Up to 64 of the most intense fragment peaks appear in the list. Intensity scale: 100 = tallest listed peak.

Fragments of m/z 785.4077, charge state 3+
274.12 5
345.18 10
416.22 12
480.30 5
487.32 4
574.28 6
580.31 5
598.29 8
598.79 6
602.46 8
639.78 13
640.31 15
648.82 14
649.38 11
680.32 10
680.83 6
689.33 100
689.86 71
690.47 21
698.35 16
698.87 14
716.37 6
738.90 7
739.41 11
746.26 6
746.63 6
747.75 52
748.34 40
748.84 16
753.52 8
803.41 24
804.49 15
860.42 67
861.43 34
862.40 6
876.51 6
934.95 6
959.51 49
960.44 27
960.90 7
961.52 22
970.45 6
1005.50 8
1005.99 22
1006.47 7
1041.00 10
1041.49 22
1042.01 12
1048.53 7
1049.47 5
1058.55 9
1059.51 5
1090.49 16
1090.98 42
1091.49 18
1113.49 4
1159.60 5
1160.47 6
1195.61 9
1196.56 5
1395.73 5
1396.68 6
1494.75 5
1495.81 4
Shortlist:
1) (tmtpro)-ALLNC(cam)DGFTVVGGGDSAAAVR (firm)
Calculated mass: 2353.2021 Da
Matched intensity: 70%
Backbone bonds with an ion: 17 of 20
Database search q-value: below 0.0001
Protein match: Phosphoglycerate kinase (pgk, A0A291Q5S5)
Position in protein: 347-367
Species: Streptomyces formicae
Residues the ladder does not order: A1-L3, D6-G7
Assignments:
- y2, 274.12
- y3, 345.18
- y4, 416.22
- y5, 487.32
- y6, 574.28
- y7, 689.33
- y8, 746.26
- y9, 803.41
- y10, 860.42
- y11, 959.51
- y11++, 480.30
- y12, 1058.55
- y13, 1159.60
- y13++, 580.31
- b3, 602.46
- b4, 716.37
- b5, 876.51
- b7, 1048.53
- b8, 1195.61
- b8++, 598.29
- b9++, 648.82
- b10, 1395.73
- b10++, 698.35
- b11, 1494.75
- b11++, 747.75
- b16++, 934.95
- b17++, 970.45
- b18++, 1005.99
- b19++, 1041.00
- b20++, 1090.98
- b10-H2O++, 689.86
- b11-H2O++, 738.90
- b17-H2O++, 960.90
- y9 isotope, 804.49
- y10 isotope, 861.43
- y11 isotope, 960.44
- b7 isotope, 1049.47
- y12 isotope, 1059.51
- b8 isotope, 1196.56
- b11 isotope, 1495.81

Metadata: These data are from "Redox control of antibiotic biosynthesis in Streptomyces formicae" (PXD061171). The biological source of the sample is Streptomyces formicae. Conditions of this sample: material: whole-cell biomass; medium: SFM agar; time: 5 days growth. The digesting enzyme was trypsin. Instrument: Orbitrap Eclipse, CID. MS2 resolution: low (0.5 m/z tolerance).